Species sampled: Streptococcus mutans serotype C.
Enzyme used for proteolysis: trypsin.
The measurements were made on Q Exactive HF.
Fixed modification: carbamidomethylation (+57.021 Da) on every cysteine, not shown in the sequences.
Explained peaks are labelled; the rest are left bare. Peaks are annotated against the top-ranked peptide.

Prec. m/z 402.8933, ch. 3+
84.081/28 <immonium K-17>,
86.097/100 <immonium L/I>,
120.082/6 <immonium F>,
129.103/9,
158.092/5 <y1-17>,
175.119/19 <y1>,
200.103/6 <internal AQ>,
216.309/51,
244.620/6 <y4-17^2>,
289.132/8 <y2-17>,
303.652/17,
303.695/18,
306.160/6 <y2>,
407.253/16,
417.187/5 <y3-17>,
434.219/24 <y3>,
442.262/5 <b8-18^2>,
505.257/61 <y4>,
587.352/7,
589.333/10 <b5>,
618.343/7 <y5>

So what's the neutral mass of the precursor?
The expression (m/z − 1.00728) × 3 evaluates to 1205.658 Da.

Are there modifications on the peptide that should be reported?
No, none.

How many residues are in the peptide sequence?
It has 10 residues.

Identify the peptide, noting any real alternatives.
FKELAIAQMR
ID confidence: 0.99

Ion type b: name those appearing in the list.
b5.

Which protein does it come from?
Aminopeptidase (pepC, Q8DVL5), residues 300 to 309.

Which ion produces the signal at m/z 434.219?
m/z 434.219 is y3: the last 3 residues (QMR), charge 1+.

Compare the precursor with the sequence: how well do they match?
Calculated m/z 402.8936 implies an error of -0.8 ppm.